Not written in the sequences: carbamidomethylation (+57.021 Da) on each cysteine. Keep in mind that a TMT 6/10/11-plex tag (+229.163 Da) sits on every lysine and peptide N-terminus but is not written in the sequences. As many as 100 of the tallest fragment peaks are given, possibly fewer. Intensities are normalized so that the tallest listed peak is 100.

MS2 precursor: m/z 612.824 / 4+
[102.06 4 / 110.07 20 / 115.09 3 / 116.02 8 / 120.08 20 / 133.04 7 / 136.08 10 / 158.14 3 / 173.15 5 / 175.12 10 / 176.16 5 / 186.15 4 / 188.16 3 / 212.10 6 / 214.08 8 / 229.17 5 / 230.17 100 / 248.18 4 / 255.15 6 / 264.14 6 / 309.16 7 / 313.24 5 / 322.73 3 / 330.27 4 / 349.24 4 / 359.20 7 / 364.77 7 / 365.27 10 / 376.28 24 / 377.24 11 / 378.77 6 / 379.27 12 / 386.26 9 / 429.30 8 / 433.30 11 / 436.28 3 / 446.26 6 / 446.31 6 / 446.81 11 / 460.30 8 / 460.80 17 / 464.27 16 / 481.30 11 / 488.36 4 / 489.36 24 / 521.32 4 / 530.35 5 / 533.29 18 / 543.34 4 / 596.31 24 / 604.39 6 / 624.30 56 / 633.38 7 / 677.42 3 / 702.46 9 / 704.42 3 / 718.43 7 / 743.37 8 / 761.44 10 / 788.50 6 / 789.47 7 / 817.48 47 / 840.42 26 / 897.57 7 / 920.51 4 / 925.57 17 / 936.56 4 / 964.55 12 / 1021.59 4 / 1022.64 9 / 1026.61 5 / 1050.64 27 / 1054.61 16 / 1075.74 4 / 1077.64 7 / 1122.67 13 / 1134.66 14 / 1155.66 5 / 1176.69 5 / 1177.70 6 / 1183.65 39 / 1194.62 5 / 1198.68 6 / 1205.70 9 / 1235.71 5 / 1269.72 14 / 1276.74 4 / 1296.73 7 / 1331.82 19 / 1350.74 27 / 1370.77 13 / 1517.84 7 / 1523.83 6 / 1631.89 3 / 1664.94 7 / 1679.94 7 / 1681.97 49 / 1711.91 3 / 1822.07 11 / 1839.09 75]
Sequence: FSCPPNFTAKPPASESPR
Probability correct: 90%
Other possibilities: none in contention
PTMs: only the fixed ones | Formula: C104[13C]8H172N26[15N]2O31S | Calculated mass: 2447.2673 Da | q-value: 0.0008 | Protein's organism: Homo sapiens | Residues the ladder does not order: P4-K10, P12-E15, S16-P17
Annotation: 230.17 -> cleaved tag | 624.30 -> b3 | 840.42 -> y8 | 596.31 -> a3 | 120.08 -> Imm-F | 464.27 -> b2 | 377.24 -> b1 | 175.12 -> y1 | 743.37 -> y7 | 359.20 -> y3 | 133.04 -> Imm-C(cam) | 255.15 -> y2-NH3 | 446.26 -> b2-H2O | 349.24 -> a1 | 102.06 -> Imm-E | 436.28 -> a2

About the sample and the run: Organism of origin: Homo sapiens. Proteins were digested with trypsin. These spectra were measured on Q Exactive HF-X. Charge deconvolution was applied to those fragments whose charge was readable.